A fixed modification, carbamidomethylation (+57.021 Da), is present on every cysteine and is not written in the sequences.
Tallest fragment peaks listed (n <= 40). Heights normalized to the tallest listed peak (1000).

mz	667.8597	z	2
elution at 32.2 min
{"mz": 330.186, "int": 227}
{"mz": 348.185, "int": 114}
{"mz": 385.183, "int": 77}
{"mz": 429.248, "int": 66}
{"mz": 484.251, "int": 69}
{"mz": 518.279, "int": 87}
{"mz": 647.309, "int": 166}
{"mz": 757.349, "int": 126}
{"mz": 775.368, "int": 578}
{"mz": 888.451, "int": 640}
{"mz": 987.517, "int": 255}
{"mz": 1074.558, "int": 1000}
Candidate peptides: {"LFSVIQEQQSR": "99%"}
Monoisotopic mass: 1333.6990 Da; Mass error: +4.4 ppm; Explained intensity: 79%; Residues the ladder does not order: L1-F2, E7-R11
Fragment annotation: b4-H2O at 429.248; y5 at 647.309; y6 at 775.368; y7 at 888.451; y8 at 987.517; y9 at 1074.558

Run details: The material is from Arabidopsis thaliana. Sample conditions: strain: Col-0; time: 2.5 weeks growth; medium: soil, 16 hour photoperiod. Proteolytic enzyme: trypsin. Spectrometer: Q Exactive.